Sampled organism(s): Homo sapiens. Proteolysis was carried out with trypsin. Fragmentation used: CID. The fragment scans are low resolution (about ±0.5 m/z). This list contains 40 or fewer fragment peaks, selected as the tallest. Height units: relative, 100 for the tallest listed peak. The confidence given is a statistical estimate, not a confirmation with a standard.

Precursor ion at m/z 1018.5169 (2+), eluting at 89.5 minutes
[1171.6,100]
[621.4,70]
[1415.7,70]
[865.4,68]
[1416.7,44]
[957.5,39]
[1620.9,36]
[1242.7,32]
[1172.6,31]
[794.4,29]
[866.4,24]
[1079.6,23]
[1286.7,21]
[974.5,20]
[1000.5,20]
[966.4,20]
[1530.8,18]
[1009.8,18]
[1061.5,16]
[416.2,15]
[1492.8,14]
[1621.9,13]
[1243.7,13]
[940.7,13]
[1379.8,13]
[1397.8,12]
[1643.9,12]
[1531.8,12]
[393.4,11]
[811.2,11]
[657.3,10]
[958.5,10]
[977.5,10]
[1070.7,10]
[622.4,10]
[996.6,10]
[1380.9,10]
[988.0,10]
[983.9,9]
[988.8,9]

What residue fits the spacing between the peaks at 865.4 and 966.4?
Gap 101.0: threonine (T), residue mass 101.0.

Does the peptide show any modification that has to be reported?
Yes, namely a TMT 6/10/11-plex tag on the N-terminus.

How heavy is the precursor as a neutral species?
2035.019 Da, found by subtracting 1.00728 from the m/z and multiplying the difference by 2.

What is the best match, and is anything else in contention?
(+229.16)-YLDEDTIYHLQPSGR, probability 99%

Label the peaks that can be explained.
y4: 416.2
y6: 657.3
y7: 794.4
y8: 957.5
y9: 1070.7
y10: 1171.6
y11: 1286.7
y12: 1415.7
y13: 1530.8
y14: 1643.9
b1: 393.4
b3: 621.4
b5: 865.4
b6: 966.4
b7: 1079.6
b8: 1242.7
b9: 1379.8
b10: 1492.8
b11: 1620.9
b11(2+): 811.2
y12-18: 1397.8
b7-18: 1061.5
p-18(2+): 1009.8
b3+i: 622.4
b5+i: 866.4
y8+i: 958.5
y10+i: 1172.6
b8+i: 1243.7
b9+i: 1380.9
y12+i: 1416.7
y13+i: 1531.8
b11+i: 1621.9

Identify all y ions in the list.
y4, y6, y7, y8, y9, y10, y11, y12, y13 and y14.

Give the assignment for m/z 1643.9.
The signal at m/z 1643.9 corresponds to y14, namely the last 14 residues (LDEDTIYHLQPSGR), charge 1+.

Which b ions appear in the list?
b1, b3, b5, b6, b7, b8, b9, b10 and b11.

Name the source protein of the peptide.
S-adenosylmethionine synthase isoform type-2 (MAT2A, P31153), residues 235 to 249.